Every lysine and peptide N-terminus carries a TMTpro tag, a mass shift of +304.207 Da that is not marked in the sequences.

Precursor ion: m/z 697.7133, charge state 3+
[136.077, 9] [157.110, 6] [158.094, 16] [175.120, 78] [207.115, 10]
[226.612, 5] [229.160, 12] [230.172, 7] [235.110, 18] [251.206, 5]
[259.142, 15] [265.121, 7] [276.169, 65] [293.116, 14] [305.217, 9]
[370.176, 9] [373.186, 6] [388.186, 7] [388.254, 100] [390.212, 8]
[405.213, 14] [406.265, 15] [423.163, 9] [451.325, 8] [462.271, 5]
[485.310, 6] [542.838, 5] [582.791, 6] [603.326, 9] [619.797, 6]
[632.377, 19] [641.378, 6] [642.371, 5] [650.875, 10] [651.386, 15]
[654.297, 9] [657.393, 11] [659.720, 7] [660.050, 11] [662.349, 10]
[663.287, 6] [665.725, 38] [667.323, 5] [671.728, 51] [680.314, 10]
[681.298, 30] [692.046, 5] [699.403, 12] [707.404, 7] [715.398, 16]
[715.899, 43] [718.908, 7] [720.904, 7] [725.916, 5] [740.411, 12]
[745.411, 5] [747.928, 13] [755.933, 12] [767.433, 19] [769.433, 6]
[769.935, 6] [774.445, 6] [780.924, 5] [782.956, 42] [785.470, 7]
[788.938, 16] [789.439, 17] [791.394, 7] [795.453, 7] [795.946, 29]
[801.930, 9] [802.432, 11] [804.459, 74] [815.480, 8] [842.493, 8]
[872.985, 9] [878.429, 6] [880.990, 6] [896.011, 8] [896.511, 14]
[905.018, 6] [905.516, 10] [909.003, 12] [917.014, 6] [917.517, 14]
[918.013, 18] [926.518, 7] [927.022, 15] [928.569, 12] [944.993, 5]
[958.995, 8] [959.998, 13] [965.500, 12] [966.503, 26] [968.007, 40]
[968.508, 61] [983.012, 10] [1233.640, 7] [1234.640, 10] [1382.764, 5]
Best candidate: GQGDESERIVINVGGTR (99%)
Modifications: only the fixed ones; Calculated monoisotopic mass: 2090.1041 Da; Precursor mass error: +6.7 ppm; Intensity explained: 21%; Bond coverage: 11 of 16; From protein: Voltage-gated potassium channel KCNC1 (Kcnc1, P15388); Species: Mus musculus; Residues whose order the peaks leave open: G1-D4, V10-I11
Ion assignments: 175.120: y1; 276.169: y2; 390.212: y4; 603.326: y6; 815.480: y8; 928.569: y9; 542.838: y10++; 650.875: y12++; 715.398: y13++; 662.349: b4; 791.394: b5; 878.429: b6; 801.930: b12++; 157.110: y1-H2O; 158.094: y1-NH3; 259.142: y2-NH3; 373.186: y4-NH3; 692.046: precursor-NH3+++; 305.217: tag ion; 802.432: b12++ isotope

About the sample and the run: The sample originates from Mus musculus. The sample: run type: fraction series; material: cerebellum; fraction: 42. Digestion enzyme: trypsin. The instrument in this experiment was Orbitrap Exploris 480; ions were fragmented by HCD.